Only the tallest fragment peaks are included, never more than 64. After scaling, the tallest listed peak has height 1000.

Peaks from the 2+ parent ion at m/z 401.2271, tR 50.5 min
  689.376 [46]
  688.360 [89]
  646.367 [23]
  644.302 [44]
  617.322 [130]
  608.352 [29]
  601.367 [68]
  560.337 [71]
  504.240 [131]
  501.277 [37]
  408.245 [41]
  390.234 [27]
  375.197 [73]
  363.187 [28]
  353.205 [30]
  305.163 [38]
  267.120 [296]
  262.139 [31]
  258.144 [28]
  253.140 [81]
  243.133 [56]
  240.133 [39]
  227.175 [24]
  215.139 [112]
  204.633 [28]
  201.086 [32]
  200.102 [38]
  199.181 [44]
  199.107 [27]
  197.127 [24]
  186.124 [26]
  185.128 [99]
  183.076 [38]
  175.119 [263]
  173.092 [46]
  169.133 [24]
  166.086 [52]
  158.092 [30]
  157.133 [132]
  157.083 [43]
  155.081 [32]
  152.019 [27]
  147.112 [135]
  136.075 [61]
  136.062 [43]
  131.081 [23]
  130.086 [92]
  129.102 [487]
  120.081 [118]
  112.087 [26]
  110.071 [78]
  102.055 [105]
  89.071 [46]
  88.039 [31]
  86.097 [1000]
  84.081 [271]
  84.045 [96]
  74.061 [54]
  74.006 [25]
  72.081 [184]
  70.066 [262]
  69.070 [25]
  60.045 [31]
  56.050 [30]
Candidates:
1) LAIEAER: toss-up, 50%
2) LALEAER: toss-up, 50%
The I/L forms fit the peaks equally well.
Measured neutral mass: 800.440 Da
Assignments under the best match: {"175.119": "y1", "375.197": "y3", "504.240": "y4", "617.322": "y5", "688.360": "y6", "185.128": "b2", "158.092": "y1-NH3", "157.133": "a2", "84.045": "imm E-H2O", "86.097": "imm L/I", "102.055": "imm E", "112.087": "imm R-NH3"}

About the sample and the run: The study covers Macaca mulatta and Rattus norvegicus. Conditions of this sample: material: dorsolateral prefrontal cortex; time: 15.5 years of age; age group: young; extract: heat-stable fraction, total lysate (unenriched). Proteins were cut into peptides with trypsin. Acquisition instrument: Q Exactive.